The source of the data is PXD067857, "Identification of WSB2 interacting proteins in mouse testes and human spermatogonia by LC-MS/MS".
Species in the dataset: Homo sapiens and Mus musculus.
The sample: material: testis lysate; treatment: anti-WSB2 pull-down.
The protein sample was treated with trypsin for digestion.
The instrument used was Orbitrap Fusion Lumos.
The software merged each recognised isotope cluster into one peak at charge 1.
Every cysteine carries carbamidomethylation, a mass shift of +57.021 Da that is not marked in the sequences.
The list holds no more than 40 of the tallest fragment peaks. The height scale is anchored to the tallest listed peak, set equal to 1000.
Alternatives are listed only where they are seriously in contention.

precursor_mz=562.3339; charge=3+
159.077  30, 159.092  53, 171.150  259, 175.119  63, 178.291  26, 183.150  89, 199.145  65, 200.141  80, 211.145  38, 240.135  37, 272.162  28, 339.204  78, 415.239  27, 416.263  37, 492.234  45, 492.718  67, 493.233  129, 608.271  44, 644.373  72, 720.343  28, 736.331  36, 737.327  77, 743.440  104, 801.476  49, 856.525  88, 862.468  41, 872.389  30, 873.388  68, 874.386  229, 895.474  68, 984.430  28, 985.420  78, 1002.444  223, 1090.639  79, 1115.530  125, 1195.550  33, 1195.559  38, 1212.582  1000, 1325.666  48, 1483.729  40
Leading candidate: KAGKLD[-18.0106]PHLVLDQLR
Conf.: 85%
Could also be: another sequence or form - 15%
Modifications: dehydration on D6 | Formula: C76H129N23O20 | Precursor mass error: +0.9 ppm | Cleavages seen: 7 of 14 | Neutral mass: 1683.980 Da | Order not fixed by the main ion series: K1-A2, G3-D6, P7-H8, L11-D12, Q13-L14
Marked peaks:
y1 175.12
b2 200.14
b3-NH3 240.14
b8²⁺ 415.24
y3 416.26
y5 644.37
y6 743.44
y7 856.53
y9 1090.64